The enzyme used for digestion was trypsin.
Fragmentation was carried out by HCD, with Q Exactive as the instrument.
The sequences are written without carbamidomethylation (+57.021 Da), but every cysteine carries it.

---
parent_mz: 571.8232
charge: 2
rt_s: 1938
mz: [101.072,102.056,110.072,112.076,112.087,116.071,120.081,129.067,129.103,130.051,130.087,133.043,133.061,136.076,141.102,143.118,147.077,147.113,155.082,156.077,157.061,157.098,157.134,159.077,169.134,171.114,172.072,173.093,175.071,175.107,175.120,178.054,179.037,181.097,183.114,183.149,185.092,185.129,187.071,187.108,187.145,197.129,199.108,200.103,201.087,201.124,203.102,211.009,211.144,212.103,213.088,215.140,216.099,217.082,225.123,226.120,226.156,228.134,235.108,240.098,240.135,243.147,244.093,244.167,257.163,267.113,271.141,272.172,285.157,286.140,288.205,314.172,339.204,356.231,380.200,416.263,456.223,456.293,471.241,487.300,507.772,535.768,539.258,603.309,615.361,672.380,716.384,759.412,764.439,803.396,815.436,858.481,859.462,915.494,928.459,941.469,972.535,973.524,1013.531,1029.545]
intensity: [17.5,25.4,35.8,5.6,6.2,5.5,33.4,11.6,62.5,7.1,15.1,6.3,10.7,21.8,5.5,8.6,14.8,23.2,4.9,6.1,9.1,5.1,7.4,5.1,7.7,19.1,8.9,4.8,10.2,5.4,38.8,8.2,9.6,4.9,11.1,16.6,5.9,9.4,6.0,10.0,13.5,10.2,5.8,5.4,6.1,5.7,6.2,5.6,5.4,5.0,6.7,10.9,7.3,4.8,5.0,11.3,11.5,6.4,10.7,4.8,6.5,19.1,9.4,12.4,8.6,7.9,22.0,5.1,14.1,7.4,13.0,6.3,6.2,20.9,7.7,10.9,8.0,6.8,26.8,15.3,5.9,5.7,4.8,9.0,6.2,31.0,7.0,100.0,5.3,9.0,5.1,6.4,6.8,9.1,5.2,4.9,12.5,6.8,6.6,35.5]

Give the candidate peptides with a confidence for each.
IGGGVSGQAGAIR - 99%

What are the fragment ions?
y8 at 759.412, y1 at 175.120, y12 at 1029.545, y7 at 672.380, int. GGGV at 271.141, b2 at 171.114, immonium Q at 101.072, y5 at 487.300, b4 at 285.157, y2 at 288.205, y11 at 972.535, y4 at 416.263, y10 at 915.494, int. GGG at 172.072, a2 at 143.118, a4 at 257.163, y9 at 858.481, b3 at 228.134, immonium R-NH3 at 112.087, y6 at 615.361, int. AGA at 200.103

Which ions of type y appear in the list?
y1, y2, y4, y5, y6, y7, y8, y9, y10, y11 and y12.

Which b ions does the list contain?
b2, b3 and b4.

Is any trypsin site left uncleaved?
No.